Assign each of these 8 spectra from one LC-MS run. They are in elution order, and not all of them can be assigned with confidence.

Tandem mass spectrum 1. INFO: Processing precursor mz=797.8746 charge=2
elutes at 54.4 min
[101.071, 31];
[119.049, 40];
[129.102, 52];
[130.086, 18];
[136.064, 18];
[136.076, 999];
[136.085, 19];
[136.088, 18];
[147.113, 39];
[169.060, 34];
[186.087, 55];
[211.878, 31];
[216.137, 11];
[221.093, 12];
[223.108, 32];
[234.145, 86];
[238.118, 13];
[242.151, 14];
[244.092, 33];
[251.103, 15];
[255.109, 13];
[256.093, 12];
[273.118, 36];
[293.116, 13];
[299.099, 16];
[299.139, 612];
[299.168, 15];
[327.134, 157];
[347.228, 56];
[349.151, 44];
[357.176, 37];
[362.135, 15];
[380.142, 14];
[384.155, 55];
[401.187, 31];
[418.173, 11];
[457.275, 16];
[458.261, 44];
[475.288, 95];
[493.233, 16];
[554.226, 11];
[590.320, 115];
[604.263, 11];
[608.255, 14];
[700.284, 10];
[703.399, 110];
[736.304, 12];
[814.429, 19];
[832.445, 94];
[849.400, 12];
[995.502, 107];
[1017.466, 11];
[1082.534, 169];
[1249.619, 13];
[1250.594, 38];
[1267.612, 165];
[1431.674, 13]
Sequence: YYGQSYELDQLSK isolated at M+1 (very high, 99%)
PTMs: none
Calculated mass: 1592.7359 Da
Order taken from the database: none
Fragment ions:
- imm Y, 136.076
- a2, 299.139
- y9, 1082.534
- y11, 1267.612
- b2, 327.134
- y5, 590.320
- y6, 703.399
- y8, 995.502
- y4, 475.288
- y7, 832.445
- y2, 234.145
- y3, 347.228
- b3, 384.155
- int(GQ), 186.087
- y1-18, 129.102
- int(YGQ), 349.151
- y4-17, 458.261
- y1, 147.113
- y11-17, 1250.594
- int(LDQ), 357.176
- int(GQS), 273.118
- int(DQ), 244.092
- int(SY-28), 223.108
- imm Q, 101.071
- y7-18, 814.429
- y1-17, 130.086
- int(SYEL), 493.233
- y4-18, 457.275
- int(SYE-18), 362.135
- int(SY), 251.103
- int(SYE), 380.142
- int(QL), 242.151
- y11-18, 1249.619
- int(GQS-18), 255.109
- int(YG), 221.093
- y2-18, 216.137

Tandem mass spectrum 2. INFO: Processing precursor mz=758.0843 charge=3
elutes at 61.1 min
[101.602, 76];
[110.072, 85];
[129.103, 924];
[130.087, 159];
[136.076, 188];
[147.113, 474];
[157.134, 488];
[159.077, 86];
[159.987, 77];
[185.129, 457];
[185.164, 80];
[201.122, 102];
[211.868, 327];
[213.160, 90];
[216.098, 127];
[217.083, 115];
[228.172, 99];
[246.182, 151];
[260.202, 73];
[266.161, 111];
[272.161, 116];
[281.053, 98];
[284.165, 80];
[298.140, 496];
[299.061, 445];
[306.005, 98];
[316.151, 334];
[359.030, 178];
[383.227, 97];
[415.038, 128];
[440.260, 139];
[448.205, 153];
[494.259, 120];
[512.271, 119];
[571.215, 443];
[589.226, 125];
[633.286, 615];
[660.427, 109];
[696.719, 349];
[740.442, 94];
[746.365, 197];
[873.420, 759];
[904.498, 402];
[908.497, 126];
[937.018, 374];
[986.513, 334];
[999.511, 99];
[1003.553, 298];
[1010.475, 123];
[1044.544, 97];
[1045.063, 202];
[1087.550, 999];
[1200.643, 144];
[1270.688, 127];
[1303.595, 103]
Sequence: LASQGGVKVN(deam)GEKVEDLSTIVK (moderate, 75%)
Fragment ions:
- y1-18, 129.103
- int(DLS-18), 298.140
- a2, 157.134
- y1, 147.113
- b2, 185.129
- y8, 904.498
- y18^2, 937.018
- int(DLS), 316.151
- y9, 1003.553
- y1-17, 130.087
- y2, 246.182
- y17^2, 908.497
- b3, 272.161
- y6, 660.427
- y2-18, 228.172
- y20^2, 1044.544

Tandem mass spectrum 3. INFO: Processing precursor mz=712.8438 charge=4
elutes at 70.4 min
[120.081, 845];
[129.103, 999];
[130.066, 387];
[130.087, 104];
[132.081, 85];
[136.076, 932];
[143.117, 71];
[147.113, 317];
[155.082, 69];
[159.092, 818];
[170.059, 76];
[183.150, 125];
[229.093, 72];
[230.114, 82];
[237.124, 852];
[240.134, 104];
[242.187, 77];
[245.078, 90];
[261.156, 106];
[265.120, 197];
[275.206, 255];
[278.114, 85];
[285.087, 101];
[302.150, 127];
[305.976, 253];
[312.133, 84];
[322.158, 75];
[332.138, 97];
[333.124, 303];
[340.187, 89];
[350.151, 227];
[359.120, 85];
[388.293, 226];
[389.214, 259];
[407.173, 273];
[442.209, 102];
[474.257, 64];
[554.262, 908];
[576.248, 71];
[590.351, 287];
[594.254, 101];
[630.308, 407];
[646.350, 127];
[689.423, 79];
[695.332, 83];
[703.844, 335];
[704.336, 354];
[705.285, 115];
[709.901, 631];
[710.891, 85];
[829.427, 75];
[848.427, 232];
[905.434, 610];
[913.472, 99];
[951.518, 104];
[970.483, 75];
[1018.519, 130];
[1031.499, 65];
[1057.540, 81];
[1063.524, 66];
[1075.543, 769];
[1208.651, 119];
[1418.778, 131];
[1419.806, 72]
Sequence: TYNNTQWDENYPLEKDFVSDIKK isolated at M+1 (very high, 98%)
PTMs: none
Calculated mass: 2846.3399 Da
Order taken from the database: T1-Y2, N3-T5, D8-Y11, P12-L13, E14-K15, D16-F17, S19-D20
Fragment ions:
- y1-18, 129.103
- imm Y, 136.076
- a2, 237.124
- imm F, 120.081
- imm W, 159.092
- y12^2, 709.901
- y1, 147.113
- y5, 590.351
- y2, 275.206
- y3, 388.293
- b2, 265.120
- y12, 1418.778
- y10, 1208.651
- b6-17, 705.285
- y1-17, 130.087
- y8, 951.518
- b5, 594.254
- int(DE), 245.078
- int(PLE), 340.187
- int(DEN), 359.120
- int(YN), 278.114
- int(TQ), 230.114
- y6, 689.423
- int(IK), 242.187
- y16^2, 970.483
- int(NN), 229.093
- b5-18, 576.248
- y17^2, 1063.524

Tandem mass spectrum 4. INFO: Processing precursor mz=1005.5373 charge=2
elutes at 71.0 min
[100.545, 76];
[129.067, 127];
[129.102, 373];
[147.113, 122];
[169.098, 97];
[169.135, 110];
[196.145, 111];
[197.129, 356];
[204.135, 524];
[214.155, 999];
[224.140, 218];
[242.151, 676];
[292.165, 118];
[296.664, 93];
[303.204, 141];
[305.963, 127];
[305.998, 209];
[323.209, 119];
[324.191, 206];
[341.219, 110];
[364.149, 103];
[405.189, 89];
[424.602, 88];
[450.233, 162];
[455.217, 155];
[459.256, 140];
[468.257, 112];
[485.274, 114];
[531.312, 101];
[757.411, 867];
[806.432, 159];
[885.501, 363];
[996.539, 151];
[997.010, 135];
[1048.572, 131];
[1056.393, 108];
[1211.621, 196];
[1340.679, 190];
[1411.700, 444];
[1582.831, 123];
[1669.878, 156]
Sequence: QIVSGIAEYYKPEDLVGK isolated at M+1 (very high, 99%)
PTMs: none
Calculated mass: 2008.0517 Da
Order taken from the database: Q1-I2, S4-G5, I6-A7, E8-Y9, P12-E13, D14-L15
Fragment ions:
- a2, 214.155
- y7, 757.411
- b2, 242.151
- y2, 204.135
- y1-18, 129.102
- y8, 885.501
- b2-18, 224.140
- b3-17, 324.191
- y11, 1340.679
- int(PEDL), 455.217
- y3, 303.204
- y9, 1048.572
- y1, 147.113
- b3-18, 323.209
- int(YK), 292.165
- b5, 485.274
- b3, 341.219
- int(AEY), 364.149
- y5, 531.312

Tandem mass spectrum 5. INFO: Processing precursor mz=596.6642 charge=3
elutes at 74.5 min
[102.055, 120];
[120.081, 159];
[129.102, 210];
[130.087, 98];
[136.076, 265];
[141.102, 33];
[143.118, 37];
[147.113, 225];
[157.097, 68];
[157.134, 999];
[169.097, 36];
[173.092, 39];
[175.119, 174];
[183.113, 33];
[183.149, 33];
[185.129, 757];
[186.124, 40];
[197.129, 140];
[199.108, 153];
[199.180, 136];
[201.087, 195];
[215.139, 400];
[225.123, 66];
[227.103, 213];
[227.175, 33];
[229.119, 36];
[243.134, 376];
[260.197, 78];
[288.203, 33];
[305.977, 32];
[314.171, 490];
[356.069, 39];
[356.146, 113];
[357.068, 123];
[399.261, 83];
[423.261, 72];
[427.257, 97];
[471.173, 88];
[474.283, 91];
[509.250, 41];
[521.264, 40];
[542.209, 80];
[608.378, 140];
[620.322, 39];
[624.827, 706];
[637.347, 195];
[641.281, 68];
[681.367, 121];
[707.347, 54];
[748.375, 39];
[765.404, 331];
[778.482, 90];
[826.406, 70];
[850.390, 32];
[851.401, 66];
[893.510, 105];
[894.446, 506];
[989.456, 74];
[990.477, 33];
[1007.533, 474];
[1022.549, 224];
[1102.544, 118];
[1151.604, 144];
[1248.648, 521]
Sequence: LAEIIPEEDAVK(cam)YLK (high, 90%)
PTMs: carbamidomethylation on K12
Calculated mass: 1786.9717 Da
Order taken from the database: L1-A2, A10-V11
Fragment ions:
- a2, 157.134
- b2, 185.129
- y10^2, 624.827
- y10, 1248.648
- b3, 314.171
- int(EI-28), 215.139
- int(EI), 243.134
- imm Y, 136.076
- y1, 147.113
- y8, 1022.549
- int(PE), 227.103
- y1-18, 129.102
- int(AE), 201.087
- int(PE-28), 199.108
- y9, 1151.604
- y4, 608.378
- int(II-28), 199.180
- y11^2, 681.367
- imm E, 102.055
- int(PEE), 356.146
- y7, 893.510
- y1-17, 130.087
- b4, 427.257
- y6, 778.482
- int(PEED), 471.173
- a4, 399.261
- int(PEEDA), 542.209
- y2, 260.197
- y3, 423.261
- int(PEEDAV), 641.281
- int(EI-18), 225.123
- int(AE-28), 173.092
- int(II), 227.175

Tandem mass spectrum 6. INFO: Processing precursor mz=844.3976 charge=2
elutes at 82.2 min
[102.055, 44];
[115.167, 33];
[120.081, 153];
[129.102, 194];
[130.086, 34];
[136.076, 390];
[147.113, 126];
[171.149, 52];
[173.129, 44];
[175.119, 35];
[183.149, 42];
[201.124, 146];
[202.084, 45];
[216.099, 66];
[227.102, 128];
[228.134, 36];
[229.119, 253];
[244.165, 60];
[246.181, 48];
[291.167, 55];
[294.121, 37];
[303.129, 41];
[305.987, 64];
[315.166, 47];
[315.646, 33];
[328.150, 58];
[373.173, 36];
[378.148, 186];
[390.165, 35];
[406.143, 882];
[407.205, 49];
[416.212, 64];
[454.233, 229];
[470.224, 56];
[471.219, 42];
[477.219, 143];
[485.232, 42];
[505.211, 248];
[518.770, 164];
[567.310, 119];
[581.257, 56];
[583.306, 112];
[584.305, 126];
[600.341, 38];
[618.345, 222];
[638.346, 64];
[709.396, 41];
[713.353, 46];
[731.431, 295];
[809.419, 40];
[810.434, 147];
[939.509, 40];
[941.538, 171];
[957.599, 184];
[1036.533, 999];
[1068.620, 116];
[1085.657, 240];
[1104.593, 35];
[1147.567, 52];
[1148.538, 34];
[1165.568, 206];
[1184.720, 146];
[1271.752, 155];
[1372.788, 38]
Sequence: C(cam)YVVEPETAAIYSGK isolated at M+1 (high, 90%)
PTMs: carbamidomethylation on C1
Calculated mass: 1685.7971 Da
Order taken from the database: C1-V4, P6-E7, S13-G14
Fragment ions:
- y10, 1036.533
- imm Y, 136.076
- y4, 454.233
- y11, 1165.568
- y1-18, 129.102
- y10^2, 518.770
- y8, 810.434
- y1, 147.113
- int(PETAAI) isotope, 584.305
- y5, 567.310
- int(PETAAI), 583.306
- y6, 638.346
- int(PET), 328.150
- int(PETAA), 470.224
- y3, 291.167
- y11-18, 1147.567
- imm E, 102.055
- y7, 709.396
- int(ETAA), 373.173
- y11-17, 1148.538
- y1-17, 130.086

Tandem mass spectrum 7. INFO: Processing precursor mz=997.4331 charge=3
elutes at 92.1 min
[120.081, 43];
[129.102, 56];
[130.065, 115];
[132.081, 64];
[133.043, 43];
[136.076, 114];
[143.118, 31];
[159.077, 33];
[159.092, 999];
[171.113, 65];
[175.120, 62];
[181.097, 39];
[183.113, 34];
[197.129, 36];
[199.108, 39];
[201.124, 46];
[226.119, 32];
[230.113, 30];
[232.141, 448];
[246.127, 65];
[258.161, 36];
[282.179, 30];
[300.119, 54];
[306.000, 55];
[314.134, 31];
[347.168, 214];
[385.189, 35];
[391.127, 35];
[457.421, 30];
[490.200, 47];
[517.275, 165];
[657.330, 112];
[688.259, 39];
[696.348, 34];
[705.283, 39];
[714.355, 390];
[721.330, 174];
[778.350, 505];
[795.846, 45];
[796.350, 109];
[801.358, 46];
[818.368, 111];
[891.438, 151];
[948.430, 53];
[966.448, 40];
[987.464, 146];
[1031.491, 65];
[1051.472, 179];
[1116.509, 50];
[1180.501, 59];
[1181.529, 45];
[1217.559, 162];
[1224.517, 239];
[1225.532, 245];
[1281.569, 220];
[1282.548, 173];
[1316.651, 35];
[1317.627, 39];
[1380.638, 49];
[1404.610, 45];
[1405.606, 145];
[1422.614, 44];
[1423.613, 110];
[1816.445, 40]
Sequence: TPDYNNLFSGDPTWVTEC(cam)IGGM(ox)GIDGR isolated at M+2 (high, 90%)
PTMs: carbamidomethylation on C18 and oxidation on M22
Calculated mass: 2987.3066 Da
Order taken from the database: T1-P2, Y4-N6, F8-D11, P12-T13, G21-M22, G23-I24
Fragment ions:
- imm W, 159.092
- y8, 778.350
- y2, 232.141
- y8-64, 714.355
- b11, 1224.517
- y12, 1281.569
- y3, 347.168
- y10, 1051.472
- y7, 721.330
- y5, 517.275
- y12-64, 1217.559
- y9, 891.438
- y10-64, 987.464
- b13-17, 1405.606
- imm Y, 136.076
- y7-64, 657.330
- b7, 818.368
- b13 isotope, 1423.613
- a2, 171.113
- y1, 175.120
- y11, 1180.501
- y11-64, 1116.509
- y13, 1380.638
- int(VTEC(cam)), 490.200
- int(VT), 201.124
- b13-18, 1404.610
- b13, 1422.614
- imm C(cam), 133.043
- imm F, 120.081
- b6, 705.283
- b6-17, 688.259
- b2, 199.108
- b2-18, 181.097
- int(TEC(cam)), 391.127
- int(PTW), 385.189
- int(VT-18), 183.113
- b3, 314.134

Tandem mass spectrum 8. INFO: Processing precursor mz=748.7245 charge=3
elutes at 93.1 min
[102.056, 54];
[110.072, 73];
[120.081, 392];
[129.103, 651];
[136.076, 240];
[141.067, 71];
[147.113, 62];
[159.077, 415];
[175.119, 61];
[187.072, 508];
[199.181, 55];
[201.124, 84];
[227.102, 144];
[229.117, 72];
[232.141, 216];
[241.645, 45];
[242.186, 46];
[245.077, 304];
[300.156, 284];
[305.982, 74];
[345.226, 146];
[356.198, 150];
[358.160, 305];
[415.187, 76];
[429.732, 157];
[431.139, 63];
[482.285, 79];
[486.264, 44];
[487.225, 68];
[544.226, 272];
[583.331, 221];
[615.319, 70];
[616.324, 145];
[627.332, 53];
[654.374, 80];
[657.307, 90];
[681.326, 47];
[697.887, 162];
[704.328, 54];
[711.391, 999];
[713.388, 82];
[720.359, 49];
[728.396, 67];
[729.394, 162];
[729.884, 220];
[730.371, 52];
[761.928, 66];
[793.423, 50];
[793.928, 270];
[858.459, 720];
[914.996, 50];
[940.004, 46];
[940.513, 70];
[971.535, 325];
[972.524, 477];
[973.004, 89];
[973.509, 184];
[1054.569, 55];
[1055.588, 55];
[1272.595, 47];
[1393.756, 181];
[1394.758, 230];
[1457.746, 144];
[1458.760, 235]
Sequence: DAIDEIKPEIM(ox)LFGATHIGR isolated at M+2 (very high, 99%)
PTMs: oxidation on M11
Calculated mass: 2241.1464 Da
Order taken from the database: D1-A2, P8-E9, I10-M11
Fragment ions:
- y7, 711.391
- y8, 858.459
- b2, 187.072
- a2, 159.077
- imm F, 120.081
- y9, 971.535
- int(IDE), 358.160
- int(DE), 245.077
- b3, 300.156
- b5, 544.226
- y14^2 isotope, 793.928
- y13 isotope, 1458.760
- y13-64 isotope, 1394.758
- y5, 583.331
- y2, 232.141
- y13-64, 1393.756
- y13^2, 729.394
- y8^2, 429.732
- y7^2, 356.198
- y3, 345.226
- y11^2, 616.324
- int(PE), 227.102
- y13, 1457.746
- b6, 657.307
- int(ID-28), 201.124
- y6, 654.374
- y4, 482.285
- b4, 415.187
- imm H, 110.072
- int(ID), 229.117
- int(PEIM(ox)), 487.225
- y1, 175.119
- imm E, 102.056
- y14^2, 793.423
- int(IK), 242.186
- y4^2, 241.645

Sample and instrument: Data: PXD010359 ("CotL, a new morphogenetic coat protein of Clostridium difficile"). Derived from Clostridioides difficile 630. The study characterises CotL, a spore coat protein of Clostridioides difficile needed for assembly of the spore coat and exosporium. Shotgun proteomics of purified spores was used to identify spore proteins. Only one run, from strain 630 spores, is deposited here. For digestion, trypsin was used. Instrument: Q Exactive HF (fragmentation by HCD).